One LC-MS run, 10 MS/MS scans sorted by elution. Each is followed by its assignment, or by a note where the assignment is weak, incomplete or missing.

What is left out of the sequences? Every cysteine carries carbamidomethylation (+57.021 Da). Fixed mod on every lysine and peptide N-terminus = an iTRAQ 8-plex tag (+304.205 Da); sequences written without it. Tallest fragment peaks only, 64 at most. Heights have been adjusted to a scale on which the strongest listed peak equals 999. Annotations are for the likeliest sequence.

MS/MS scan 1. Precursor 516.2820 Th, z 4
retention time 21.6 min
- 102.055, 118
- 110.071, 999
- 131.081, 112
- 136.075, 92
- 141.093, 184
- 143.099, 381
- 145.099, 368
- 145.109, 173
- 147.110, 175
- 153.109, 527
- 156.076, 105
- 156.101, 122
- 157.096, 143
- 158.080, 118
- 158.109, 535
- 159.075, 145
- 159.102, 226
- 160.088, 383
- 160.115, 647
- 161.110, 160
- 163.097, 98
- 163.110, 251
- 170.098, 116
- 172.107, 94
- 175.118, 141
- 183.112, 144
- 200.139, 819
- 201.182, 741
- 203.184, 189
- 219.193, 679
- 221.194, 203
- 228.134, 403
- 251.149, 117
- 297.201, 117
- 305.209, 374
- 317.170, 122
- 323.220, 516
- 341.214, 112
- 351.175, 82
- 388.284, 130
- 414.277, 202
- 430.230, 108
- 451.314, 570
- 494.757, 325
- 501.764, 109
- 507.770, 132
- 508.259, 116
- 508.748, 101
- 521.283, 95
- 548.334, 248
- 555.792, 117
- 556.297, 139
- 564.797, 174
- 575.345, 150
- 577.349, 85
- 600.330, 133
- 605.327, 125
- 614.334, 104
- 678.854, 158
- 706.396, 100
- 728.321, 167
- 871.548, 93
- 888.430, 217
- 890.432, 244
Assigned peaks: {"110.071": "imm. H", "451.314": "y1", "305.209": "cleaved tag", "548.334": "y2", "564.797": "b8 2+", "678.854": "b10 2+", "556.297": "b8-H2O 2+ 13C", "605.327": "b9-H2O 2+", "102.055": "imm. E", "555.792": "b8-H2O 2+", "614.334": "b9 2+", "706.396": "y4", "521.283": "b7 2+"}
Top candidate: NIIHGSDSVESAN[Ammonia-loss]K
Probability correct: 0.40

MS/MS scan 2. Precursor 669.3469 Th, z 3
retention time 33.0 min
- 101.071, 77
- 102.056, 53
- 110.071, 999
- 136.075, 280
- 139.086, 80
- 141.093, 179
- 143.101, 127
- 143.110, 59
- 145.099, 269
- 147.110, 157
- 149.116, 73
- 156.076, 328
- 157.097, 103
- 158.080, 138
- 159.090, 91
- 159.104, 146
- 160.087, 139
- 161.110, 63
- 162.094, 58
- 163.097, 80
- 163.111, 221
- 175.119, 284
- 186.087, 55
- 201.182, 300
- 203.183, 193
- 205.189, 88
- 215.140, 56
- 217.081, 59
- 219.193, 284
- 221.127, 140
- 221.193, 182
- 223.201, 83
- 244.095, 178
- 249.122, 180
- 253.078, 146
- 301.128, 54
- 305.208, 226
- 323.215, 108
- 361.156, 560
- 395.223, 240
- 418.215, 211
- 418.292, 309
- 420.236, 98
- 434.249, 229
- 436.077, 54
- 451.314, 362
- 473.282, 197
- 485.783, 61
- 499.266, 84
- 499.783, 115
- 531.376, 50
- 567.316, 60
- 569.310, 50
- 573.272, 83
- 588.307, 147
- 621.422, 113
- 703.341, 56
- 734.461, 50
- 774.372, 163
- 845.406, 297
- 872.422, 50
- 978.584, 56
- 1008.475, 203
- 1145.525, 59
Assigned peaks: -
Top candidate: no reliable match

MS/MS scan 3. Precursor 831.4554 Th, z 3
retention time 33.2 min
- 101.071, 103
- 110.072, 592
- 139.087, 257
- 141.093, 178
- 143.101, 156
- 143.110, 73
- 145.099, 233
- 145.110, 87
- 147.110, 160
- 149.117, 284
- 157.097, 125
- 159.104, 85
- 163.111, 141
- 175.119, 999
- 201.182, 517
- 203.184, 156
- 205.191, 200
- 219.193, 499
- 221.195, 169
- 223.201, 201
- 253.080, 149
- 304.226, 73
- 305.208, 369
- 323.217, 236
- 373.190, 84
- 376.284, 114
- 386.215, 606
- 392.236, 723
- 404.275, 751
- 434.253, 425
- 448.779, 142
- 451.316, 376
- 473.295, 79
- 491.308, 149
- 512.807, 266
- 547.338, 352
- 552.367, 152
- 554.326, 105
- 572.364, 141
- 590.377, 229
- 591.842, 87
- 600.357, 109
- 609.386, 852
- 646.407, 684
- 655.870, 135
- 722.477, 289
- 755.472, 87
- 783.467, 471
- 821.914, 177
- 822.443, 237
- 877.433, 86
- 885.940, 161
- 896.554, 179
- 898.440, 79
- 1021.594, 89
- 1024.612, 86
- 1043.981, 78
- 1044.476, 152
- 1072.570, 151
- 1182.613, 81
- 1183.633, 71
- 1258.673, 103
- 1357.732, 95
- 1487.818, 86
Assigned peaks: {"609.386": "y3", "392.236": "b4 2+", "646.407": "b3", "110.072": "imm. H", "783.467": "b4", "434.253": "b1", "451.316": "y1", "547.338": "b2", "722.477": "y4", "512.807": "b6 2+", "896.554": "b5", "821.914": "b12 2+", "885.940": "b13 2+", "552.367": "y2", "448.779": "b5 2+", "655.870": "b9 2+", "554.326": "b7-H2O 2+", "101.071": "imm. Q", "591.842": "b8 2+", "755.472": "a4", "1024.612": "b6", "877.433": "b13-NH3 2+", "1182.613": "y8"}
Top candidate: EIVHIQTGQCGN[Deamidated]QIGTK
Probability correct: 0.75
Also possible: EIVHIQTGQCGNQIGTK with an M+1 precursor (prob. 0.15)

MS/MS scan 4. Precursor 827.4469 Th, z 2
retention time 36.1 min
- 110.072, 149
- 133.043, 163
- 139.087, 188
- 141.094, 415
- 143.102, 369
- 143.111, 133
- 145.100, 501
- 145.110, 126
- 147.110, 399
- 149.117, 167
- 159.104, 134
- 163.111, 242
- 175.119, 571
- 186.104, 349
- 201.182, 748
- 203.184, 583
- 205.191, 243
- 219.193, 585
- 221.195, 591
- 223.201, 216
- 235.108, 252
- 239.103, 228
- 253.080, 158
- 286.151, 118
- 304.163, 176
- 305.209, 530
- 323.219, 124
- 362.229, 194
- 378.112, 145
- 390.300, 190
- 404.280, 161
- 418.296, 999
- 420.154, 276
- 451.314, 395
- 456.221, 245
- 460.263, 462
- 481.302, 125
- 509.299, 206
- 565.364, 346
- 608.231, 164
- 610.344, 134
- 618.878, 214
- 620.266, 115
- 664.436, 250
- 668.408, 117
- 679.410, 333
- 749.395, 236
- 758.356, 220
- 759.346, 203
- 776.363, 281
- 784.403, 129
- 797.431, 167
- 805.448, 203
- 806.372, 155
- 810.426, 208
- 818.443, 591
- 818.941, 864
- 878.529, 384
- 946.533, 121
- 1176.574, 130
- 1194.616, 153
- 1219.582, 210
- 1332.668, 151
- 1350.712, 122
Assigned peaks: {"418.296": "b1", "818.941": "parent-NH3 2+", "818.443": "parent-H2O 2+", "175.119": "y1", "460.263": "y3", "878.529": "b5", "565.364": "b2", "776.363": "y6", "664.436": "b3", "758.356": "y6-H2O", "1219.582": "y10-NH3", "759.346": "y6-NH3", "390.300": "a1", "304.163": "y2", "1194.616": "b8", "1350.712": "b9", "286.151": "y2-H2O"}
Top candidate: IFVVDSNDRER
Probability correct: 0.99
Formula: C64[13C]7H116N21[15N]O23
Intensity explained: 34%
Bonds covered: 7 of 10
Source protein: small monomeric GTPase (C7M84_010492, A0A3R7MW78)
Location: 156-166
Cleavage: one end was not made by the enzyme

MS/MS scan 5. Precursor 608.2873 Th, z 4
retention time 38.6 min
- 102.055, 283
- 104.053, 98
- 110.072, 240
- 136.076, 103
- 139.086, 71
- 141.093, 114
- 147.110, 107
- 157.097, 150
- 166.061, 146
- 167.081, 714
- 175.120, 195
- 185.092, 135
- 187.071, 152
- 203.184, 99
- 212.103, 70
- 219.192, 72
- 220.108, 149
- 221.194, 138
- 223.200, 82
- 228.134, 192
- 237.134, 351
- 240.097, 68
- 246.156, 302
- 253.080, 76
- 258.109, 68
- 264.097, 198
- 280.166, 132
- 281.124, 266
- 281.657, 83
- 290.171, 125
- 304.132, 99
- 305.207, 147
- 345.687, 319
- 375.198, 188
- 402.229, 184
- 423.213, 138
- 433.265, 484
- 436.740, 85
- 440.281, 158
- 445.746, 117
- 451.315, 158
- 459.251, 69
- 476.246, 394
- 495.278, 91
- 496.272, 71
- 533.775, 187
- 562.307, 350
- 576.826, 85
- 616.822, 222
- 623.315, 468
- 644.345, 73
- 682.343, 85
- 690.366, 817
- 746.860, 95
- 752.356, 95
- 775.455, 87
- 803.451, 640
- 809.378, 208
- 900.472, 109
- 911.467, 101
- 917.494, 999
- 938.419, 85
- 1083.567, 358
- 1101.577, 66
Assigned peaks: {"623.315": "y5", "476.246": "y4", "246.156": "y2", "102.055": "imm. E", "110.072": "imm. H", "616.822": "b8 2+", "809.378": "y7", "175.120": "y1", "375.198": "y3", "445.746": "b4 2+", "136.076": "imm. Y", "104.053": "imm. M", "752.356": "y6", "746.860": "b10 2+", "495.278": "b5 2+", "682.343": "b9 2+", "938.419": "y8", "436.740": "b4-H2O 2+"}
Top candidate: VHWYVGEGMEEGEFTEAR
Probability correct: 0.99
Formula: C101[13C]7H156N27[15N]O34S
Intensity explained: 26%
Bonds covered: 12 of 17
Cleavage: one end was not made by the enzyme

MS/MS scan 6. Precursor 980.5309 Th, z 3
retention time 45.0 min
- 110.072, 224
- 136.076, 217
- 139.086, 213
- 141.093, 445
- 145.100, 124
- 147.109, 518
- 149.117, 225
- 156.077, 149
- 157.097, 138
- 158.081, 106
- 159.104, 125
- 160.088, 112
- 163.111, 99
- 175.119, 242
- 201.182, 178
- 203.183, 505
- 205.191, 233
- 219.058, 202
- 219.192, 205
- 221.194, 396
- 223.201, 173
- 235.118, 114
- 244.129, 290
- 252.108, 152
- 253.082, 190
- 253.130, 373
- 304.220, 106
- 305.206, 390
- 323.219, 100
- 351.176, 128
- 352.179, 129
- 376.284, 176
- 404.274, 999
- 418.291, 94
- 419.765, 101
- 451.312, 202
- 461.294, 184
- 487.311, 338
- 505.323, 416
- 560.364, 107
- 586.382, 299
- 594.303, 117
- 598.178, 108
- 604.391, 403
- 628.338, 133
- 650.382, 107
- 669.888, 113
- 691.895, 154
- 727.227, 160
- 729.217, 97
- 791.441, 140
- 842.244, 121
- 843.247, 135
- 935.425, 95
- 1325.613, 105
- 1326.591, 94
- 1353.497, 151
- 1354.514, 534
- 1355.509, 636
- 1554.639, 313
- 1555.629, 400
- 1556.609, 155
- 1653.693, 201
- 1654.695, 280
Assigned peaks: {"175.119": "y1", "136.076": "imm. Y", "691.895": "b7-H2O 2+", "628.338": "y6", "650.382": "b6 2+", "1325.613": "y13"}
Top candidate: KDLYGNTVLSGGTTMYPGLADR with an M+2 precursor
Probability correct: 0.60

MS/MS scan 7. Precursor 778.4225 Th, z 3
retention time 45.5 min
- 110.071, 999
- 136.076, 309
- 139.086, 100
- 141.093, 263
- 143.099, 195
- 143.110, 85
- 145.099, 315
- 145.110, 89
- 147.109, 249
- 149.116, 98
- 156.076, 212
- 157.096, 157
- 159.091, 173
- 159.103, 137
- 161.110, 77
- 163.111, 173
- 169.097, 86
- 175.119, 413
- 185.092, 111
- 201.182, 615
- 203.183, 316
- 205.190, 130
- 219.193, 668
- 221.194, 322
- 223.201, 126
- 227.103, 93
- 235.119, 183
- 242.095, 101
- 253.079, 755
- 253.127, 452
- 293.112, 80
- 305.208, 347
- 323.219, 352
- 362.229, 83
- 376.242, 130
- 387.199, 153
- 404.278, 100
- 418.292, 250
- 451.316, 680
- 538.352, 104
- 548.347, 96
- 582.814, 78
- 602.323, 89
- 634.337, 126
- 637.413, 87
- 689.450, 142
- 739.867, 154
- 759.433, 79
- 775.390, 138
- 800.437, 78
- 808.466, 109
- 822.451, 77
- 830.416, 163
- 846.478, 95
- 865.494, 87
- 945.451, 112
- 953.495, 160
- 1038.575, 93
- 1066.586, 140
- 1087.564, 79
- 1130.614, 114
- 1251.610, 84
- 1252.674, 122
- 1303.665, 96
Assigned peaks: {"110.071": "imm. H", "451.316": "y1", "159.091": "imm. W", "953.495": "b8", "739.867": "b12 2+", "1066.586": "b9", "775.390": "b13 2+", "634.337": "y8 2+", "1130.614": "y7", "602.323": "b10 2+", "637.413": "y3", "362.229": "b1"}
Top candidate: GSVGFGSGLHGW[Dioxidation]AFSVK
Probability correct: 0.85
Formula: C93[13C]14H161N27[15N]2O29
Intensity explained: 23%
Bonds covered: 8 of 16

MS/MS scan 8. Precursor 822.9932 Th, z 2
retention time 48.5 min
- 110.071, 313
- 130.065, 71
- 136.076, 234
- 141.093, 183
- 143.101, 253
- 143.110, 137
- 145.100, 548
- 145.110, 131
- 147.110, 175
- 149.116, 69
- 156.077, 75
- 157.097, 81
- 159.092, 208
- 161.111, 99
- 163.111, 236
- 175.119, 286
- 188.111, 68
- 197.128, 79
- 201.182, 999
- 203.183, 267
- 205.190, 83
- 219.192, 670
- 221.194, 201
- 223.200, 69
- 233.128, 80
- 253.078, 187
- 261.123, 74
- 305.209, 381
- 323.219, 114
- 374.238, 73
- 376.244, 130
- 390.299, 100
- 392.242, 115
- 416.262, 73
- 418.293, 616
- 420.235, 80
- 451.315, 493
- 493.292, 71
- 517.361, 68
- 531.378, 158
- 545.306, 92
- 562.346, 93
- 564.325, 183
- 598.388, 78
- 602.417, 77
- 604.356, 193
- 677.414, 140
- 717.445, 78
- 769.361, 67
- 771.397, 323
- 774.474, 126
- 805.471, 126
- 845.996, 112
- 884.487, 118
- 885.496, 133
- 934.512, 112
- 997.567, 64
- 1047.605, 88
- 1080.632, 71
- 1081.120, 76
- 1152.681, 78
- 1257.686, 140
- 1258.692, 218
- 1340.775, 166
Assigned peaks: {"451.315": "y1", "564.325": "b3", "677.414": "b4", "805.471": "b5", "392.242": "b1", "934.512": "b6", "1047.605": "b7", "598.388": "y2", "1152.681": "y7", "493.292": "b2"}
Top candidate: STAIQEIFK
Probability correct: 0.45
Also possible: STAIQELFK (prob. 0.45)

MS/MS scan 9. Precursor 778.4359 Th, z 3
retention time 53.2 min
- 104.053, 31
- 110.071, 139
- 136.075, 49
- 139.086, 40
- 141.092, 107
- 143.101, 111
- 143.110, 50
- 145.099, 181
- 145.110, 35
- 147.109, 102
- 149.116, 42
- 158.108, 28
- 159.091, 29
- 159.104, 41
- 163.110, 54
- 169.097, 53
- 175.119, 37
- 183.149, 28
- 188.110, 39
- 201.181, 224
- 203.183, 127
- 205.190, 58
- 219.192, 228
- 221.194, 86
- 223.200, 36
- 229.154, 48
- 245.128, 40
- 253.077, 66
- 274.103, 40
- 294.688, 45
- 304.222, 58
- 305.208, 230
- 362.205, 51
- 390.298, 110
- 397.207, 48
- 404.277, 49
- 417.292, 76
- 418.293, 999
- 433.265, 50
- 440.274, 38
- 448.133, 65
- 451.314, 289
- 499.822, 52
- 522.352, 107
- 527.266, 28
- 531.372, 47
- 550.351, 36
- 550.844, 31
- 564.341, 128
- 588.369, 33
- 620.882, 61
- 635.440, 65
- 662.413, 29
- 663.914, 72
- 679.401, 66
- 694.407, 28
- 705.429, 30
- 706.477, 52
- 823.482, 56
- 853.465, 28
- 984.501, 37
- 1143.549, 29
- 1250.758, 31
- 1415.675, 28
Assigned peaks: {"451.314": "y1", "305.208": "cleaved tag", "522.352": "y2", "679.401": "b3", "635.440": "y3", "706.477": "y4", "433.265": "b1", "984.501": "b6", "104.053": "imm. M", "1415.675": "b11", "853.465": "b5"}
Top candidate: QFVSSMSASADVLALAK
Probability correct: 0.90
Formula: C89[13C]14H173N25[15N]2O31S
Intensity explained: 18%
Bonds covered: 9 of 16
Source protein: Ubiquinol-cytochrome c reductase, Rieske iron-sulfur polypeptide 1 (C7M84_011510, A0A3R7Q749)
Location: 134-150
Cleavage: one end was not made by the enzyme

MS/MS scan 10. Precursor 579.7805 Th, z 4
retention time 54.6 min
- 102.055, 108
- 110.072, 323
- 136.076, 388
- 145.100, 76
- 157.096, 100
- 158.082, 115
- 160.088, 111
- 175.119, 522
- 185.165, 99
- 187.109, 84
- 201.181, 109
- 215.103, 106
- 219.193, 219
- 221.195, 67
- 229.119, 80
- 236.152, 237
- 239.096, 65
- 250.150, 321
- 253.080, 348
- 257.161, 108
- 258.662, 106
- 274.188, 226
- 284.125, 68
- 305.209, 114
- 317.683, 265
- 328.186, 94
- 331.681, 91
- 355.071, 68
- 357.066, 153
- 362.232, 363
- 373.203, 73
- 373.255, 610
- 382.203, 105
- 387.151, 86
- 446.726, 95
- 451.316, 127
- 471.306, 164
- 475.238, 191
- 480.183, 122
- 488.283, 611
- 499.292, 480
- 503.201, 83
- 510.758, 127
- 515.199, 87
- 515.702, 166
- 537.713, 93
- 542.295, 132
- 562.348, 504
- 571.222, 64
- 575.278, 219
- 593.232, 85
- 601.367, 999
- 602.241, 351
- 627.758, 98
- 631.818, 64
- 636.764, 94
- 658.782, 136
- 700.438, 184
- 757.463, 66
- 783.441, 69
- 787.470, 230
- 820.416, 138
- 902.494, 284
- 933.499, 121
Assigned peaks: {"175.119": "y1", "499.292": "b2", "136.076": "imm. Y", "362.232": "b1", "110.072": "imm. H", "250.150": "b2 2+", "575.278": "b8 2+", "475.238": "b6 2+", "510.758": "b7 2+", "102.055": "imm. E", "382.203": "b4 2+", "446.726": "b5 2+", "328.186": "internal-LVD", "331.681": "b3 2+", "387.151": "internal-EGAE", "373.203": "b4-H2O 2+", "631.818": "b9 2+"}
Top candidate: GHYTEGAELVDSVMDVMR with an M+3 precursor
Probability correct: 0.90
Formula: C91[13C]7H157N26[15N]O33S2
Intensity explained: 30%
Bonds covered: 10 of 17
Source protein: Tubulin beta chain (tub, A0A3S5HJG4)
Location: 104-121

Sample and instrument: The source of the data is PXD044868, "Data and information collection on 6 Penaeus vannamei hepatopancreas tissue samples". The sample is from Penaeus vannamei. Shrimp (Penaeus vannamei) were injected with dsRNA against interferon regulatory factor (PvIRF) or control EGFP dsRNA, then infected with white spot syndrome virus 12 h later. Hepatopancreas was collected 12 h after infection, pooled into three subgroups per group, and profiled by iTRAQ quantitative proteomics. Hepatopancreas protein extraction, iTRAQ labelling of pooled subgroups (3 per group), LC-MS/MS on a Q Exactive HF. Sample conditions: material: hepatopancreas; treatment: white spot syndrome virus infection; time: 12 h post infection. Enzyme used for proteolysis: trypsin. The mass spectrometer used for acquisition was Q Exactive HF.